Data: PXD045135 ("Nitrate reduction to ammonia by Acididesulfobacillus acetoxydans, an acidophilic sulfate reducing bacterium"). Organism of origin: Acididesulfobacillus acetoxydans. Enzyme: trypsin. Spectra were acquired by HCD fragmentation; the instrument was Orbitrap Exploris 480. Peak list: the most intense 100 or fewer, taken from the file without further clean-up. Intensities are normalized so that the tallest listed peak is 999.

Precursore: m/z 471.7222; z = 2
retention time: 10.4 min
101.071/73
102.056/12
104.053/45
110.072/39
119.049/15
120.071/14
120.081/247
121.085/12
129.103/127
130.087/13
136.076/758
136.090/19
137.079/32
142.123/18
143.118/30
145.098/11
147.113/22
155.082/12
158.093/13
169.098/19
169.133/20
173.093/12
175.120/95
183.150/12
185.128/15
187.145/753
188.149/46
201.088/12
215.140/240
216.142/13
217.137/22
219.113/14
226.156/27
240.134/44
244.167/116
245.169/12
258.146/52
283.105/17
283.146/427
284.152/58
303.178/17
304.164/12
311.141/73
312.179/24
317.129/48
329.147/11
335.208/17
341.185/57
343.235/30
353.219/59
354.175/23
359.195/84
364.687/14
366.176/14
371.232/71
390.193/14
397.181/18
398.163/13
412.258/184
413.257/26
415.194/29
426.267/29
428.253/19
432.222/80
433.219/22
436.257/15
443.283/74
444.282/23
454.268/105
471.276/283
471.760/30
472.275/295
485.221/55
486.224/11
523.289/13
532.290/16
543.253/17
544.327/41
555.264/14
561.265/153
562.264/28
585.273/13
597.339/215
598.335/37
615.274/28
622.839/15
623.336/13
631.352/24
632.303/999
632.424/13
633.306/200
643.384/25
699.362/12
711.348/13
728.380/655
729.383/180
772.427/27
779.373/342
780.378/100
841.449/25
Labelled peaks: y1 +R at 175.120; y2 +E at 304.164; y3 +Q at 432.222; y4 +E at 561.265; y5 +A at 632.303; y6 +F at 779.373; y6++ at 390.193; b2 +YF at 311.141; y1-NH3 at 158.093; y3-NH3 at 415.194; y4-H2O at 543.253; y5-NH3 at 615.274; a2 at 283.146; int. AE-CO at 173.093; int. AE at 201.088; int. FA at 219.113; int. AEQ at 329.147; Q immonium at 101.071; E immonium at 102.056; F immonium at 120.081; Y immonium at 136.076; F immonium M+1 at 121.085; Y immonium M+1 at 137.079; a2 M+1 at 284.152; y4 M+1 at 562.264; y5 M+1 at 633.306; y6 M+1 at 780.378
Sequence: YFAEQER (99%)
Mods: none | Matched intensity: 45% | Cleavages seen: 6 of 6 | Protein: Transcription termination/antitermination protein NusA (nusA, A0A8S0X0F1) | Location: 619-625